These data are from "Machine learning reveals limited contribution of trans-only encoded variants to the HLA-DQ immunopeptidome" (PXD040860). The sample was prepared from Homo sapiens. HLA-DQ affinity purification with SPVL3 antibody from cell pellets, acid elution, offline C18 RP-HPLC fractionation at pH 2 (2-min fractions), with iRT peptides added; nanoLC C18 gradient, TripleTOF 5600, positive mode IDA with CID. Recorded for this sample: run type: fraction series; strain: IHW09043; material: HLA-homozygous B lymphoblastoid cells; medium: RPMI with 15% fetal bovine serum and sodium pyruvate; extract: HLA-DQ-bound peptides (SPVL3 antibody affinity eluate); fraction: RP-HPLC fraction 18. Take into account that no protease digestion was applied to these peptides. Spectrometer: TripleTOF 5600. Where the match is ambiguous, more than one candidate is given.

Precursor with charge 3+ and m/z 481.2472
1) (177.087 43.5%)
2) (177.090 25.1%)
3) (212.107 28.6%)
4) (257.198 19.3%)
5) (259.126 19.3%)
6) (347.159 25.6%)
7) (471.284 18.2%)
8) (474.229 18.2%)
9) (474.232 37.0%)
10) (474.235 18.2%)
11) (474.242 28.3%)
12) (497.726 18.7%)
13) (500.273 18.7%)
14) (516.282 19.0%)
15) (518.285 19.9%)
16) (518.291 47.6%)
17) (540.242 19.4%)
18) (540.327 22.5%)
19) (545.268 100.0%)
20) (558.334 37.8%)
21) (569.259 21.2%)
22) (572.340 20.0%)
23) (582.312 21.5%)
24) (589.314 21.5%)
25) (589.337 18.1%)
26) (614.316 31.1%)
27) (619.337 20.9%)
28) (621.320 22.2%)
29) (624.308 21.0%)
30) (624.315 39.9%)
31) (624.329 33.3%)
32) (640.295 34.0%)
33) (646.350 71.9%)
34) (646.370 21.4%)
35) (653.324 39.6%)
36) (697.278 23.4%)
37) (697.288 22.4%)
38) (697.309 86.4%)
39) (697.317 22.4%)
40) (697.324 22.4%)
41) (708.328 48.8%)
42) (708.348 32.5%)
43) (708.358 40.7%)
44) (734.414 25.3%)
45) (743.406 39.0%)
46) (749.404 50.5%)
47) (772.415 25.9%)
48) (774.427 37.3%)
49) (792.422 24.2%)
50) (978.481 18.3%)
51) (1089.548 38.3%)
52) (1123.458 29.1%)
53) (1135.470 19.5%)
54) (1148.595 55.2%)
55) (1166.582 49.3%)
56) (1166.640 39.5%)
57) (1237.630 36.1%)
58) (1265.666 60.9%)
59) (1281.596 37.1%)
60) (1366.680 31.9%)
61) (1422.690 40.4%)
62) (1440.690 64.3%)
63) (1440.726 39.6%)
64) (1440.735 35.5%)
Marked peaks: 177.087 (y(2)); 734.414 (y(8)); 212.107 (b(3)); 474.235 (b(5)); 545.268 (b(6)); 708.328 (b(7)); 1166.582 (b(12)); 1265.666 (b(13)); 1366.680 (b(14)); 1148.595 (b(12)-18); 624.329 (b(13)-18(2+))
Candidate sequences:
1. PGGYVAYSKAATVTG	0.98
Bonds covered: 7 of 14
From protein: Transferrin receptor protein 1 (TFRC, P02786)
Protein positions: 216-230
Protein's organism: Homo sapiens
Neutral mass: 1440.720 Da
Order not shown by the fragments: P1-G3, Y4-V5, S8-T12